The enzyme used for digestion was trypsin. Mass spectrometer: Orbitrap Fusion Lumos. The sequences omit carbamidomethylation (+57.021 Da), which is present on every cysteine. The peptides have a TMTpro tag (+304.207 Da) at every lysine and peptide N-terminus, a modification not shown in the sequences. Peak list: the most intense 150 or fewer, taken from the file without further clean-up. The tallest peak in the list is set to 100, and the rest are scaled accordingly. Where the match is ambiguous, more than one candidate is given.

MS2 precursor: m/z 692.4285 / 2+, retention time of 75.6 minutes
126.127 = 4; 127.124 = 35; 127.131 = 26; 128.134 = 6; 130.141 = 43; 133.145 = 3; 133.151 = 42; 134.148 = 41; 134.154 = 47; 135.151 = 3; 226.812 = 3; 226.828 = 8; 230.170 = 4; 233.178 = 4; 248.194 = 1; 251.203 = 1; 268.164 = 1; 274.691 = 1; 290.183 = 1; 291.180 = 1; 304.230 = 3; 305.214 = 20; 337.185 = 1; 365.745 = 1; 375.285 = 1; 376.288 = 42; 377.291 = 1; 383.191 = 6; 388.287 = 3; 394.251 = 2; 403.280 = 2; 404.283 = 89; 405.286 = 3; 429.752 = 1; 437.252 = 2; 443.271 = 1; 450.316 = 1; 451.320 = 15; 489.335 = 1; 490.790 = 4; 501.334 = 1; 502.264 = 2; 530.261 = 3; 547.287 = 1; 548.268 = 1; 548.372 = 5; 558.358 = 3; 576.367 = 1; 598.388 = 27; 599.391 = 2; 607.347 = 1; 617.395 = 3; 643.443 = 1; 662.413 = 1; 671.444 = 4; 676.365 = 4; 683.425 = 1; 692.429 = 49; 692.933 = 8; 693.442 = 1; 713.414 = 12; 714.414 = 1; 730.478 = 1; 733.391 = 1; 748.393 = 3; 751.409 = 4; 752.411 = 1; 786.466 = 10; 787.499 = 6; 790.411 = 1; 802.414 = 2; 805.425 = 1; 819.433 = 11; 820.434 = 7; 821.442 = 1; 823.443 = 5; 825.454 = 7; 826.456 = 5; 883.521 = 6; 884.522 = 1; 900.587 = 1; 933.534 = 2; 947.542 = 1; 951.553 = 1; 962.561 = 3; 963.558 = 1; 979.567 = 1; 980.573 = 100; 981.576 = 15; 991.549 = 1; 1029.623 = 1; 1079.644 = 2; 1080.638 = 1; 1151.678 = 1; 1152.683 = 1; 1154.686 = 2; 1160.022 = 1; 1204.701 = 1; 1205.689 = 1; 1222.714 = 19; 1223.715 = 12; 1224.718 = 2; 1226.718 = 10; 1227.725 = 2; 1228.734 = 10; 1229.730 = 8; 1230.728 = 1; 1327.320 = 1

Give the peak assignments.
451.320 y1, 598.388 y2, 713.414 y3, 883.521 y5, 980.573 y6, 490.790 y6++, 404.283 b1, 501.334 b2, 558.358 b3, 671.444 b4, 786.466 b5, 933.534 b6, 962.561 y6-H2O, 376.288 a1, 643.443 a4, 683.425 p-H2O++, 692.429 p++, 268.164 int(PGL), 383.191 int(PGLD), 530.261 int(PGLDF), 305.214 tag ion, 126.127 reporter ion, 127.124 reporter ion, 127.131 reporter ion, 128.134 reporter ion, 130.141 reporter ion, 133.145 reporter ion, 133.151 reporter ion, 134.148 reporter ion, 134.154 reporter ion, 135.151 reporter ion, 377.291 a1 M+1, 405.286 b1 M+1, 599.391 y2 M+1, 692.933 p++ M+1, 714.414 y3 M+1, 884.522 y5 M+1, 963.558 y6-H2O M+1, 981.576 y6 M+1

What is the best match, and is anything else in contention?
- VPGLDFK, probability 99%
Another precursor seems to contribute: ALQLGIEASNINPK (3+), giving 489.335 b2, 548.372 y2, 617.395 b3, 662.413 y3, 730.478 b4, 787.499 b5, 900.587 b6, 1029.623 b7